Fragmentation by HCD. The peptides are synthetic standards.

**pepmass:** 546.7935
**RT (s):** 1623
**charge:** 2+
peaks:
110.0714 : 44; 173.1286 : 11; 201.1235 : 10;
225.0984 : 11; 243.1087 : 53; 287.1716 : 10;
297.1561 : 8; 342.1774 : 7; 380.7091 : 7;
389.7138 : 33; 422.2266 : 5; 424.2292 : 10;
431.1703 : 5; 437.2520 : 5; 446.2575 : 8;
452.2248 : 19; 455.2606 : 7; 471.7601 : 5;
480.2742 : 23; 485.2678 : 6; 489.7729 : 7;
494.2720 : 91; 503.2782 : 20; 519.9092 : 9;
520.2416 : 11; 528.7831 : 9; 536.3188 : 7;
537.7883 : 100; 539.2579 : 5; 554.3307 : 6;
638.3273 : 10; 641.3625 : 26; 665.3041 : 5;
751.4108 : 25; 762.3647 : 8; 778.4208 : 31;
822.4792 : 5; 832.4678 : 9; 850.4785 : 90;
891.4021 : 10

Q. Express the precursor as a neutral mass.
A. 1091.572 Da, i.e. (m/z − 1.00728) × 2.

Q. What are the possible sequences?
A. GGSLHSVLVHS
Reliability: 99%

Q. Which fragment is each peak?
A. y2 243.1087 | y3 342.1774 | y4 455.2606 | y5 554.3307 | y6 641.3625 | y7 778.4208 | y7++ 389.7138 | y8++ 446.2575 | y9++ 489.7729 | b5 452.2248 | b6 539.2579 | b7 638.3273 | b8 751.4108 | b9 850.4785 | b10++ 494.2720 | y2-H2O 225.0984 | y4-H2O 437.2520 | y5-H2O 536.3188 | y7-H2O++ 380.7091 | b4-H2O 297.1561 | b9-H2O 832.4678 | b10-H2O++ 485.2678 | a5 424.2292 | a9 822.4792 | parent-H2O++ 537.7883 | int. SL-CO 173.1286 | int. SL 201.1235 | immonium H 110.0714